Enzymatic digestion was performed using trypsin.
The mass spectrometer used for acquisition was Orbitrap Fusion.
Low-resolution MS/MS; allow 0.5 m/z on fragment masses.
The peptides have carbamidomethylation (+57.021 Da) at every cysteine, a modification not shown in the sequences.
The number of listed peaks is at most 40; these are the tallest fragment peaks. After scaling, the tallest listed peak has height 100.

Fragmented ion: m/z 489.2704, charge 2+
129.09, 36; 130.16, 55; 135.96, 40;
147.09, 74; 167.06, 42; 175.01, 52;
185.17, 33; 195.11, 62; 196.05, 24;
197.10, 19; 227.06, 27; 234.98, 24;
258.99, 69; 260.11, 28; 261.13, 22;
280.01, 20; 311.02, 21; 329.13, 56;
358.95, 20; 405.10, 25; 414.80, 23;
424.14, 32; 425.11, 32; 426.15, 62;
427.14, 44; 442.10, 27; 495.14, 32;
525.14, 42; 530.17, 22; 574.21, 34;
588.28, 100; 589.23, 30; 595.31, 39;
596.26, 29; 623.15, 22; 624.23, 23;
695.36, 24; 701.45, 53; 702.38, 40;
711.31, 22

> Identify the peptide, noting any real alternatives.
EM[Oxidation]ISQLLK, probability 0.99

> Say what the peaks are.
{"129.09": "y1-H2O", "147.09": "y1", "258.99": "b2-H2O", "588.28": "y5", "589.23": "y5 iso1", "701.45": "y6"}

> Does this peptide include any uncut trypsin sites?
Zero.

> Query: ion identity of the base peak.
Identity of m/z 588.28: y5 - the last 5 residues (SQLLK), charge 1+.